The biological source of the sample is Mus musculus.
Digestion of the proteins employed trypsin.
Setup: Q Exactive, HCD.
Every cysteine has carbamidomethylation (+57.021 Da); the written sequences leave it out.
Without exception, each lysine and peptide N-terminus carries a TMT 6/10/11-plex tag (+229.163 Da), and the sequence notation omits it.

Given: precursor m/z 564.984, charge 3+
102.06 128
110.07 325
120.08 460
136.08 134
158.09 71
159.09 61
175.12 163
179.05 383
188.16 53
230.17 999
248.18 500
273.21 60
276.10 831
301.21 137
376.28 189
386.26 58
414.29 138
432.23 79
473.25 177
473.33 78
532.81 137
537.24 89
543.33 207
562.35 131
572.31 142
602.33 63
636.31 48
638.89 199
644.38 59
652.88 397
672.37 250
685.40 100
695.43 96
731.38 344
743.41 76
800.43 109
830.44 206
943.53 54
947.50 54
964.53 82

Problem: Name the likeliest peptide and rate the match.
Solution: ALEEAGFKLPC (prob. 99%)

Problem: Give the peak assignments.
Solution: 230.17 intact tag, 276.10 y2+, 120.08 imm. F, 652.88 b8++, 179.05 y1+, 672.37 b4+, 543.33 b3+, 414.29 b2+, 301.21 b1+, 562.35 GFK internal, 102.06 imm. E, 800.43 b6+, 743.41 b5+, 273.21 a1+, 644.38 a4+, 947.50 b7+

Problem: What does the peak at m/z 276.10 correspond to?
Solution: At m/z 276.10: y2+, corresponding to the last 2 residues (PC), charge 1+.